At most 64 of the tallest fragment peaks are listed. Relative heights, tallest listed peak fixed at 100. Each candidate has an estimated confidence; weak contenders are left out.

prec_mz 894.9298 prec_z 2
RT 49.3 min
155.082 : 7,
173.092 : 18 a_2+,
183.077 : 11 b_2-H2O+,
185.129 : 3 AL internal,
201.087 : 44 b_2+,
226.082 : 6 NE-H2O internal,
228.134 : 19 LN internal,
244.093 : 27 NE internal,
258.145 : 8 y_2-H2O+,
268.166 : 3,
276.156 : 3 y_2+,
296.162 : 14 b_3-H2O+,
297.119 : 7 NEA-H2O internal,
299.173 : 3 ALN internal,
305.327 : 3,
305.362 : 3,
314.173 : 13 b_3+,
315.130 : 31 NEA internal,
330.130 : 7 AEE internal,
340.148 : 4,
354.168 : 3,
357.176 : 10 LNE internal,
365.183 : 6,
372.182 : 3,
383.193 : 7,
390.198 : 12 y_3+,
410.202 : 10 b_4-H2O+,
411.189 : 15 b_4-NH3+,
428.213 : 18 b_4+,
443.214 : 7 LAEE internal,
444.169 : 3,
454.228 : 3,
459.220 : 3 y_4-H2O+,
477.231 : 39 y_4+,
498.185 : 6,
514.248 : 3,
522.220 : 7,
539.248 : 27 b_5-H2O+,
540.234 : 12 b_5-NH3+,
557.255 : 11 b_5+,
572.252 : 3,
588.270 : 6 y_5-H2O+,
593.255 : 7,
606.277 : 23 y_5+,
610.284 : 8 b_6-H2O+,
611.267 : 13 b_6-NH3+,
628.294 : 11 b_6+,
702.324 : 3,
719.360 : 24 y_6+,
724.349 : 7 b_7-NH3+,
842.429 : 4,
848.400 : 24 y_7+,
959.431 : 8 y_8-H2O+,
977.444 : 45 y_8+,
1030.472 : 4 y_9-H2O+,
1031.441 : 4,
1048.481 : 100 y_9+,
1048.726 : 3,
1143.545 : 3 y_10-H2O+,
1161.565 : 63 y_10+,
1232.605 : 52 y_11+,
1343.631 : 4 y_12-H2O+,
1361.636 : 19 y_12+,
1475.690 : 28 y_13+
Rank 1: EALNEALAEELESNEK
Posterior probability: 99%
Other contenders: none
Modified residues: none | Calculated mass: 1787.8425 Da | Mass error: +1.4 ppm | Share of listed intensity explained: 91% | Bonds covered: 13 of 15 | Protein match: Pyruvate dehydrogenase E1 component subunit beta (BJF96_g3642, A0A2J8DTF1) | Location: 56-71 | Neutral mass: 1787.845 Da

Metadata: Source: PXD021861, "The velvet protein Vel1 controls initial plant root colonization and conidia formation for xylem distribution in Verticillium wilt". The specimen is from Verticillium dahliae JR2. Recorded for this sample: strain: JR2; material: vegetative mycelium; medium: potato dextrose medium; time: 72 h growth; extract: GFP-Trap affinity pull-down eluate. The sample was digested using trypsin. Spectra were acquired by HCD fragmentation; the instrument was Q Exactive HF.